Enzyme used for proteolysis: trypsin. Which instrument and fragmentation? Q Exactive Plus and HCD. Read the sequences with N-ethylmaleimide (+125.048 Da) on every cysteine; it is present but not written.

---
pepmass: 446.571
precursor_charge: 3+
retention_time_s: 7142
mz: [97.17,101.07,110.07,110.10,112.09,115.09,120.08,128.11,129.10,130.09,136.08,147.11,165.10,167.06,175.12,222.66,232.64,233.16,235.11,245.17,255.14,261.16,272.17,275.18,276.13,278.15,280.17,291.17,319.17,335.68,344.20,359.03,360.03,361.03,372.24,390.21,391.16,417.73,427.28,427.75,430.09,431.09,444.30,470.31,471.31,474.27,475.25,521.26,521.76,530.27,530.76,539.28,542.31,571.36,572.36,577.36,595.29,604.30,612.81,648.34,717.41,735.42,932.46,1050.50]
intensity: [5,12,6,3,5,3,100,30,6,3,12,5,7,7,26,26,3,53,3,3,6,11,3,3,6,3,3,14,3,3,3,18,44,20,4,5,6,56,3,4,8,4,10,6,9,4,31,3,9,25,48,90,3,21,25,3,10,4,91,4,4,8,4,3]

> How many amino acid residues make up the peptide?
10 residues in total.

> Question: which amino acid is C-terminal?
Arginine (R)

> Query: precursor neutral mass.
Taking the proton mass 1.00728 off the m/z and then multiplying by 3 gives 1336.691 Da.

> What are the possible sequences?
LFQDFQDLRR
P(correct): 0.99

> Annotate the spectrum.
imm(Q) (101.07), imm(R-17) (112.09), imm(F) (120.08), y1 (175.12), y3^2 (222.66), a2 (233.16), b2 (261.16), int. FQ (276.13), y4^2 (280.17), y5-17^2 (335.68), y5^2 (344.20), int. FQD (391.16), y6^2 (417.73), y3-17 (427.28), y3 (444.30), y7^2 (475.25), y8-18^2 (530.27), y8-17^2 (530.76), y8^2 (539.28), y4-17 (542.31), y9-17^2 (604.30), y9^2 (612.81), y7-17 (932.46)

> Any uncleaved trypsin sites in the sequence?
Cleavage did not occur after R9; the total is 1.